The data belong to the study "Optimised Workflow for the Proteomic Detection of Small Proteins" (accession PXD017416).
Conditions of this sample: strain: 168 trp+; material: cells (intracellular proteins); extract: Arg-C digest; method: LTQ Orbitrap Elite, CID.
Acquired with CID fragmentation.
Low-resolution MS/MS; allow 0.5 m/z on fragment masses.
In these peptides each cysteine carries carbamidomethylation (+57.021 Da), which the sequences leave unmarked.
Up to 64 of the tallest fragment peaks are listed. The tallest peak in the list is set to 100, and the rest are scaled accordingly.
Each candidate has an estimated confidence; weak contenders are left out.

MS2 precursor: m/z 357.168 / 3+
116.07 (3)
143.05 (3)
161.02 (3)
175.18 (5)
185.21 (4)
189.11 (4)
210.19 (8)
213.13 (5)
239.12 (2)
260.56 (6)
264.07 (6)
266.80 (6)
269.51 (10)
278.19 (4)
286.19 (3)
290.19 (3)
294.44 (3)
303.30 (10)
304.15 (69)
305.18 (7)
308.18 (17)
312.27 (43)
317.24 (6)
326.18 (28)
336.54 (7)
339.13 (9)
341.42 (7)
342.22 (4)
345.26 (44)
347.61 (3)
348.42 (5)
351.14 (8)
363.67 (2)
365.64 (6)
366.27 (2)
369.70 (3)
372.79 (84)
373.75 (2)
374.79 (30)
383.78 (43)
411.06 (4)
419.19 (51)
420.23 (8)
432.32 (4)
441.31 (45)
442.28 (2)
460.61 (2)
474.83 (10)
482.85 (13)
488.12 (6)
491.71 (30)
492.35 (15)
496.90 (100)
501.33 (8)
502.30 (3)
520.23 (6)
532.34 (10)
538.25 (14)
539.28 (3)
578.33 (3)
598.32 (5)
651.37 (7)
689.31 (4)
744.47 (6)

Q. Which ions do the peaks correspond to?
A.
- 175.18: y1 +R
- 304.15: y2 +E
- 419.19: y3 +D
- 532.34: y4 +L
- 266.80: y4^2
- 744.47: y6 +PD
- 372.79: y6^2
- 441.31: y7^2 +H
- 491.71: y8^2 +T
- 189.11: b2 +ST
- 326.18: b3 +H
- 538.25: b5 +PD
- 269.51: b5^2
- 651.37: b6 +L
- 383.78: b7^2 +D
- 286.19: y2-H2O
- 482.85: y8-H2O^2
- 308.18: b3-H2O
- 520.23: b5-H2O
- 374.79: b7-H2O^2
- 351.14: p-H2O^3
- 420.23: y3 13C
- 539.28: b5 13C

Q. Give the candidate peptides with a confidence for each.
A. STHPDLDER - firm

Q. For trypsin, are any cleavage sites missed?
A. None.

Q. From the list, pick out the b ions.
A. b2, b3, b5, b6 and b7.

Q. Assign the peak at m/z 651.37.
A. The peak at m/z 651.37 is assigned to b6, which represents the first 6 residues (STHPDL), charge 1+.

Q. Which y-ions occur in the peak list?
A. y1, y2, y3, y4, y6, y7 and y8.